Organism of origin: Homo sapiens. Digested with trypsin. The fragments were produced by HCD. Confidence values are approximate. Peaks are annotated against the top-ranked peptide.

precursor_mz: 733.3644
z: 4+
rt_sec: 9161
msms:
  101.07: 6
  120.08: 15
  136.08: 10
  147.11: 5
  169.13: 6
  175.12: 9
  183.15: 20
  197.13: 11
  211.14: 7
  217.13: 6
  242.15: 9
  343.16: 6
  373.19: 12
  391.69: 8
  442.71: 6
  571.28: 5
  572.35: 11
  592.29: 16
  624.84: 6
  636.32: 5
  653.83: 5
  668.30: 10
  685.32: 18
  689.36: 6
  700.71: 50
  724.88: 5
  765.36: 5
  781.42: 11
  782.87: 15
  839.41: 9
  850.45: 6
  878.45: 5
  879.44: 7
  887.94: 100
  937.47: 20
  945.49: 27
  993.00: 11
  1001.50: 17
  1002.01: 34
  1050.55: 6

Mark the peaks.
  101.07 immonium Q
  120.08 immonium F
  136.08 immonium Y
  169.13 internal-VP-CO
  175.12 y1
  183.15 internal-PI-CO
  197.13 internal-VP
  211.14 internal-PI
  242.15 b2
  373.19 internal-PFQ
  571.28 b5
  572.35 y5
  592.29 y15+++
  653.83 y11++
  668.30 b6-NH3
  685.32 b6
  765.36 b7-NH3
  782.87 y13++
  839.41 y14++
  887.94 y15++
  937.47 y16++
  1001.50 y17++
  1002.01 y17++ 13C

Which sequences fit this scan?
IQTNNNPFQVPIEEQRGDYDLNAVR (prob. 99%)

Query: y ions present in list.
y1, y5, y11, y13, y14, y15, y16 and y17.